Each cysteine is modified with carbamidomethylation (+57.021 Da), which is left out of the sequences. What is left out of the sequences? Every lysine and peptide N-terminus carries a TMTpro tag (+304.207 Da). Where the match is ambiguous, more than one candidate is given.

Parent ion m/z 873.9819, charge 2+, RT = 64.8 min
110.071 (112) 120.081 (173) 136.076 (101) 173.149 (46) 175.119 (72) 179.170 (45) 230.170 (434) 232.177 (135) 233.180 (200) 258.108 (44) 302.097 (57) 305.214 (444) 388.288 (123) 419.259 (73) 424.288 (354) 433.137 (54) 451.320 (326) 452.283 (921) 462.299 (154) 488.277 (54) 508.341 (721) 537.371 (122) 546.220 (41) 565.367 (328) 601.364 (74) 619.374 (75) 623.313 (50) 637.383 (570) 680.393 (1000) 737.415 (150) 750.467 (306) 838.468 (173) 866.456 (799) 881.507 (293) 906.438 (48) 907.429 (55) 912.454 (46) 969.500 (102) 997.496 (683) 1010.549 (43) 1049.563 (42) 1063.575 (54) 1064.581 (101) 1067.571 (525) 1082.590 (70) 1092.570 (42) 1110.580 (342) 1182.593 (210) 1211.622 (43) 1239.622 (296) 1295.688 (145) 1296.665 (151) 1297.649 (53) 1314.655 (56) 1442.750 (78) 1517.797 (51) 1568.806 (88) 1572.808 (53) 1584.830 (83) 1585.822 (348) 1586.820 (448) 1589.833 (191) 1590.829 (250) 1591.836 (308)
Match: FIDGEMIEGK [firm]
Elemental formula: C66[13C]14H129N13[15N]4O23S
Monoisotopic mass: 1745.9519 Da
Backbone bonds with an ion: 9 of 9
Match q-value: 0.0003
From protein: Histone-lysine N-methyltransferase SETD7 (SETD7, Q8WTS6)
Location: 159-168
Species: Homo sapiens
Neutral mass: 1745.949 Da
What each peak is: 451.320 y1 +K, 508.341 y2 +G, 637.383 y3 +E, 750.467 y4 +I, 881.507 y5 +M, 1010.549 y6 +E, 1067.571 y7 +G, 1182.593 y8 +D, 1295.688 y9 +I, 452.283 b1 +F, 565.367 b2 +I, 680.393 b3 +D, 737.415 b4 +G, 866.456 b5 +E, 997.496 b6 +M, 1110.580 b7 +I, 1239.622 b8 +E, 619.374 y3-H2O, 1049.563 y7-H2O, 1092.570 b7-H2O, 424.288 a1, 537.371 a2, 838.468 a5, 969.500 a6, 1082.590 a7, 1211.622 a8, 302.097 internal DGE, 433.137 internal DGEM, 120.081 F immonium, 305.214 intact tag

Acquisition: Organism(s): Homo sapiens. Recorded for this sample: material: cells. The protease here was trypsin. Fragmented using HCD.